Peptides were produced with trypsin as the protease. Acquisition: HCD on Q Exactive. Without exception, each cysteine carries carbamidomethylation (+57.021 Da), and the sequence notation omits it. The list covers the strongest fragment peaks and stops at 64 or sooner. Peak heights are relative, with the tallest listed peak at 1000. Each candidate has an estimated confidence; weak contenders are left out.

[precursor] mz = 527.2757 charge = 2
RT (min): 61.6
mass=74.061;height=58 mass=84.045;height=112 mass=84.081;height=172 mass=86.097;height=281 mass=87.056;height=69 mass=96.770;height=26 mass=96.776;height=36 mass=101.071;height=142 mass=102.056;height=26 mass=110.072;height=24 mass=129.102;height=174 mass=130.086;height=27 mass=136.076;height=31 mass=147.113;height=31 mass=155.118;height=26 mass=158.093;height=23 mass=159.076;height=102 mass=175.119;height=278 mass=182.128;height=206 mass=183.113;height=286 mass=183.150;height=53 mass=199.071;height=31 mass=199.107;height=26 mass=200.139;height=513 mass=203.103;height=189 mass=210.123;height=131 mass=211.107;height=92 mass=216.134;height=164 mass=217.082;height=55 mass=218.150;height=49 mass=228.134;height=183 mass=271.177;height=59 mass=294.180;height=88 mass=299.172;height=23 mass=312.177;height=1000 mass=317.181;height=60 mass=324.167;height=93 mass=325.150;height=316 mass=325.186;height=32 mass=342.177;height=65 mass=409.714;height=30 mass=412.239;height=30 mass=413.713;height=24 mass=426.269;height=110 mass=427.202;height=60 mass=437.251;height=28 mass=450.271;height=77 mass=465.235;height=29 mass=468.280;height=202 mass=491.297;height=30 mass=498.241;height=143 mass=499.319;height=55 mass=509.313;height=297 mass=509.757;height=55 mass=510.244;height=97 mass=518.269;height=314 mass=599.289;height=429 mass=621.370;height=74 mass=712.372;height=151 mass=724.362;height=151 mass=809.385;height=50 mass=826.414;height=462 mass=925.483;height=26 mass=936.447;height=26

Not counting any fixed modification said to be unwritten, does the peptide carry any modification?
No, nothing to report.

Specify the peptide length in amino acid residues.
Peptide length = 9 residues.

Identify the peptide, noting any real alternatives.
QVNLTADHR (confidence 0.99)

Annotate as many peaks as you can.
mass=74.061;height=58 [immonium T] mass=84.045;height=112 [immonium Q-17] mass=84.081;height=172 [none] mass=86.097;height=281 [immonium L/I] mass=87.056;height=69 [immonium N] mass=96.770;height=26 [none] mass=96.776;height=36 [none] mass=101.071;height=142 [a1] mass=102.056;height=26 [none] mass=110.072;height=24 [immonium H] mass=129.102;height=174 [none] mass=130.086;height=27 [none] mass=136.076;height=31 [none] mass=147.113;height=31 [none] mass=155.118;height=26 [none] mass=158.093;height=23 [y1-17] mass=159.076;height=102 [none] mass=175.119;height=278 [y1] mass=182.128;height=206 [none] mass=183.113;height=286 [none] mass=183.150;height=53 [none] mass=199.071;height=31 [none] mass=199.107;height=26 [none] mass=200.139;height=513 [a2] mass=203.103;height=189 [none] mass=210.123;height=131 [b2-18] mass=211.107;height=92 [b2-17] mass=216.134;height=164 [none] mass=217.082;height=55 [none] mass=218.150;height=49 [none] mass=228.134;height=183 [b2] mass=271.177;height=59 [none] mass=294.180;height=88 [none] mass=299.172;height=23 [none] mass=312.177;height=1000 [y2] mass=317.181;height=60 [none] mass=324.167;height=93 [b3-18] mass=325.150;height=316 [b3-17] mass=325.186;height=32 [none] mass=342.177;height=65 [b3] mass=409.714;height=30 [none] mass=412.239;height=30 [none] mass=413.713;height=24 [y7^2] mass=426.269;height=110 [none] mass=427.202;height=60 [y3] mass=437.251;height=28 [b4-18] mass=450.271;height=77 [none] mass=465.235;height=29 [none] mass=468.280;height=202 [none] mass=491.297;height=30 [none] mass=498.241;height=143 [y4] mass=499.319;height=55 [none] mass=509.313;height=297 [none] mass=509.757;height=55 [none] mass=510.244;height=97 [none] mass=518.269;height=314 [p-18^2] mass=599.289;height=429 [y5] mass=621.370;height=74 [none] mass=712.372;height=151 [y6] mass=724.362;height=151 [b7-18] mass=809.385;height=50 [y7-17] mass=826.414;height=462 [y7] mass=925.483;height=26 [y8] mass=936.447;height=26 [none]

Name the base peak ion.
Assignment for m/z 312.177: y2, i.e. the last 2 residues (HR), charge 1+.

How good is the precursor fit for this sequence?
Computed m/z 527.2754, giving +0.5 ppm error.